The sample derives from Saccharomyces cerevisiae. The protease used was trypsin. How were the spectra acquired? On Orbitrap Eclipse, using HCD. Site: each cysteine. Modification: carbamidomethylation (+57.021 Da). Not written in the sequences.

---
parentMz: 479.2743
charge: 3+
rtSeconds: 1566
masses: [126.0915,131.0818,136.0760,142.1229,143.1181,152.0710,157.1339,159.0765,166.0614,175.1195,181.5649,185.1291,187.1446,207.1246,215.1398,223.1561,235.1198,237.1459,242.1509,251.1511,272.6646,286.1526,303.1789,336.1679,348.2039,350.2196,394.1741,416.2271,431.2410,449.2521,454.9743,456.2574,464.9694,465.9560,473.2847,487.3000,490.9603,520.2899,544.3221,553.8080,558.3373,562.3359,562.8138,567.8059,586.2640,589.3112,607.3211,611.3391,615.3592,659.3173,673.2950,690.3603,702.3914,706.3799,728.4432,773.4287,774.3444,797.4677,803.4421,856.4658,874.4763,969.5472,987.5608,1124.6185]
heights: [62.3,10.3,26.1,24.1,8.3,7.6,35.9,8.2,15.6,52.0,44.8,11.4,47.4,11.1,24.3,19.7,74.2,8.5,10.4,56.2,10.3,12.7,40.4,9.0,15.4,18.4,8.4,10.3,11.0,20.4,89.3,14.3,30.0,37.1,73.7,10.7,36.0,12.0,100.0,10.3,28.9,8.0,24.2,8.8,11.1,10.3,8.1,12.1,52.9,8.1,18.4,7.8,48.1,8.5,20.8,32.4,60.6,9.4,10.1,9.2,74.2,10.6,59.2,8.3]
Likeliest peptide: ITPHLTASAAK[Acetyl]QR
Certainty: confident, 99%
PTMs: acetylation on K11 | Molecular formula: C62H106N20O19 | Monoisotopic mass: 1434.7943 Da | Precursor mass error: +4.7 ppm | Explained intensity: 64% | Backbone bonds with an ion: 11 of 12 | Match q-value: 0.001 | From protein: Trehalose synthase complex regulatory subunit TSL1 (TSL1, P38427) | Residues: 246-258 | Observed mass: 1434.801 Da
Ion assignments:
- imm. K(ac)-NH3, 126.0915
- internal AS-CO, 131.0818
- imm. K(ac), 143.1181
- internal AS, 159.0765
- y1, 175.1195
- a2, 187.1446
- internal PH-CO, 207.1246
- b2, 215.1398
- internal HL-CO, 223.1561
- internal PH, 235.1198
- y3++, 237.1459
- internal AK[Acetyl], 242.1509
- internal HL, 251.1511
- y4++, 272.6646
- y2-NH3, 286.1526
- y2, 303.1789
- internal TPH, 336.1679
- internal PHL, 348.2039
- b4-H2O, 431.2410
- b4, 449.2521
- y3-NH3, 456.2574
- y3, 473.2847
- internal PHLTA, 520.2899
- y4, 544.3221
- y10-H2O++, 553.8080
- b5, 562.3359
- y10++, 562.8138
- internal PHLTAS, 607.3211
- y11++, 611.3391
- y5, 615.3592
- y6, 702.3914
- y7, 773.4287
- b8-H2O, 803.4421
- y8-H2O, 856.4658
- y8, 874.4763
- y9-H2O, 969.5472
- y9, 987.5608
- y10, 1124.6185